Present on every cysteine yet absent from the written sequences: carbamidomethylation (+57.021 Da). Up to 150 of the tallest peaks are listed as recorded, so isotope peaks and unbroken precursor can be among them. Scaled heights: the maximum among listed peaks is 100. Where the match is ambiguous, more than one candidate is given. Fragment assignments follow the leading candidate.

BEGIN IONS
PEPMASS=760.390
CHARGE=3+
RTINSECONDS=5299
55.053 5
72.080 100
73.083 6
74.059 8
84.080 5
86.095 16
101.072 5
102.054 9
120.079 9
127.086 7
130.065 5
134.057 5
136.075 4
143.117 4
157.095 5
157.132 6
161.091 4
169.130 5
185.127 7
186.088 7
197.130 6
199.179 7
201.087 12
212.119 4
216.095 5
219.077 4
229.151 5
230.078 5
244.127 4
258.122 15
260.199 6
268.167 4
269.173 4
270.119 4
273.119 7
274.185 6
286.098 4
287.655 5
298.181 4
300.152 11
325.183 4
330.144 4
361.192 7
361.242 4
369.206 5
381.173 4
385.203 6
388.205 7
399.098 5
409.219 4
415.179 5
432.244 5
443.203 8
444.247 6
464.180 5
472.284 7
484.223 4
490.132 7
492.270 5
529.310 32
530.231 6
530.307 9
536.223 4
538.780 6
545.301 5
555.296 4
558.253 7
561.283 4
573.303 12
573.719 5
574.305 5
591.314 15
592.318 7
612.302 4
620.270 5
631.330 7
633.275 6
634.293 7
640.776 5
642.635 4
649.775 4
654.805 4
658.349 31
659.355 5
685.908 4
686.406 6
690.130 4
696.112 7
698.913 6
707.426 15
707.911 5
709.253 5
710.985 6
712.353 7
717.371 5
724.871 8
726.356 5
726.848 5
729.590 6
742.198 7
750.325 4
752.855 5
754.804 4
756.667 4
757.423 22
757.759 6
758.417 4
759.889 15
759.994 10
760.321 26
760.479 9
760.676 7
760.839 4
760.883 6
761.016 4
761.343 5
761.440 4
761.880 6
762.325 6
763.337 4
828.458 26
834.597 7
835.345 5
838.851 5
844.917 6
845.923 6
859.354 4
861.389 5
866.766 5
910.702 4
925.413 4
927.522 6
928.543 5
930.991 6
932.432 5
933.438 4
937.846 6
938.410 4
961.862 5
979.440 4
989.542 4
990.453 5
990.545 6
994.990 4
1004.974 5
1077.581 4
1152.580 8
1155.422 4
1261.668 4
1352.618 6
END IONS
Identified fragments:
ion	m/z
immonium V	72.08
immonium V isotope	73.08
immonium T	74.06
immonium L/I	86.10
immonium E	102.05
immonium F	120.08
immonium Y	136.08
a2	157.13
b2	185.13
b3-H2O	268.17
int(VAE)	300.15
int(DVAE)	415.18
b5	444.25
y4	472.28
y5	529.31
y11-H2O(2+)	555.30
b6-H2O	573.30
b6-H2O isotope	574.31
b6	591.31
b6 isotope	592.32
y6	658.35
y6 isotope	659.36
y7	757.42
y8	828.46
y16(2+)	844.92
y9	927.52
b11	1152.58
b13	1352.62
Possible peptides:
* LATSAFPSYDVAEVAVEGPISR - 0.90
Modifications: none | Molecular formula: C102H159N25O34 | Matched intensity: 36% | Backbone bonds with an ion: 10 of 21 | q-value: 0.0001 | Species: Haloferax mediterranei | Order not fixed by the main ion series: L1-A2, T3-A5, P7-V11, A12-E13, P19-R22

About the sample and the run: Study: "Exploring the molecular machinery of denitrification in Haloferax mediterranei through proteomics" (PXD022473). The analysed material came from Haloferax mediterranei ATCC 33500. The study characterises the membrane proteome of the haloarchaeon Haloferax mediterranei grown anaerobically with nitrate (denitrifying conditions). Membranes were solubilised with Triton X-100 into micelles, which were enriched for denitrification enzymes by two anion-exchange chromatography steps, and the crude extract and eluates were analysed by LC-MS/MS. Recorded for this sample: strain: R-4 (ATCC 33500); material: membrane fraction (detergent micelles); genotype: wild type; treatment: anaerobic with 50 mM nitrate (denitrifying); time: 6 days anaerobic incubation; medium: 20% salt water with 0.5% yeast extract; extract: Triton X-100 solubilised membrane proteins; method: reversed-phase peptide LC, positive ESI QTOF, Auto MS/MS. For digestion, trypsin was used. Which fragmentation method? CID.